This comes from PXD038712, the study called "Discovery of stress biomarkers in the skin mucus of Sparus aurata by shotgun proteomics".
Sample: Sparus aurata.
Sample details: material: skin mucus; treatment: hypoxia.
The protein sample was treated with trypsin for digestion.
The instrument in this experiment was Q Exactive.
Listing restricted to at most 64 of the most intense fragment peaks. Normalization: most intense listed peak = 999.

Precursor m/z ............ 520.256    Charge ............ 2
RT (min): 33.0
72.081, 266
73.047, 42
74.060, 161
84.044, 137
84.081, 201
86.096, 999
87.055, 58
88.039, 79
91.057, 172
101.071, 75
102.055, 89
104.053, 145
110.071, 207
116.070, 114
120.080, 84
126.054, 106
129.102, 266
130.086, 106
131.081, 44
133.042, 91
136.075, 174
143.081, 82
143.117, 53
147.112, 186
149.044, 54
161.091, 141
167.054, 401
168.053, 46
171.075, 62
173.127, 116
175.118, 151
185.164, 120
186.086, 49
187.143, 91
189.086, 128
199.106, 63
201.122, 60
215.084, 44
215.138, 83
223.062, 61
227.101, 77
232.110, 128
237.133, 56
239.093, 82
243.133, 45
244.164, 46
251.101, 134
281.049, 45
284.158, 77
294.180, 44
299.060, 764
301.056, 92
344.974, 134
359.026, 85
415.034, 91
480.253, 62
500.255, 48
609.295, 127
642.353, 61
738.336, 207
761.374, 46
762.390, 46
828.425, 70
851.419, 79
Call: STIEEAYAR (confidence 99%)
Mods: none
Formula: C44H70N12O17
Theoretical neutral mass: 1038.4982 Da
Backbone bonds with an ion: 5 of 8
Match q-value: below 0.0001
Protein's organism: Sparus aurata
Observed mass: 1038.497 Da
Order taken from the database: S1-T2, A6-A8
Ions assigned:
imm. T 74.060
imm. E-H2O 84.044
imm. L/I 86.096
imm. E 102.055
imm. Y 136.075
a2 161.091
b2-H2O 171.075
y1 175.118
b2 189.086
b3-H2O 284.158
y4 480.253
y5 609.295
y6 738.336
y7 851.419